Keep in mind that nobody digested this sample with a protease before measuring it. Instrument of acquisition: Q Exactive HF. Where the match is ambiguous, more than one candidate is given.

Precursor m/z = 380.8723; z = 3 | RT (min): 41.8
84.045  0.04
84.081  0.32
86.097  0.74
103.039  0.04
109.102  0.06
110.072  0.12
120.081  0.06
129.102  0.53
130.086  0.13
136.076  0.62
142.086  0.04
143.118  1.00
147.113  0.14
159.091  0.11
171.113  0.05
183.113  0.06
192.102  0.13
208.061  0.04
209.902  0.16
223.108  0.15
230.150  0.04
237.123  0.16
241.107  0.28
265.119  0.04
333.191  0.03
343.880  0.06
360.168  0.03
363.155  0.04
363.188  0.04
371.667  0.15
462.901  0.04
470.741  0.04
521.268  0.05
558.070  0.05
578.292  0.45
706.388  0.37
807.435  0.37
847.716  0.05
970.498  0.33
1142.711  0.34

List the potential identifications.
GLYTKGSTWK (99%)

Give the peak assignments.
a2 = 143.118; immonium L/I = 86.097; immonium Y = 136.076; y1-H2O = 129.102; y5 = 578.292; y7 = 807.435; y6 = 706.388; y8 = 970.498; immonium K-NH3 = 84.081; internal-YT-CO = 237.123; y1 = 147.113; y1-NH3 = 130.086; immonium W = 159.091; y4 = 521.268; b2 = 171.113; internal-TK = 230.150; internal-YT = 265.119; y2 = 333.191

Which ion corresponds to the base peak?
It is a2 at m/z 143.118: the first 2 residues (GL), charge 1+, minus CO.

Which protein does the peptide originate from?
Nicotinamide/nicotinic acid mononucleotide adenylyltransferase 3 (NMNAT3, Q96T66), residues 231 to 240.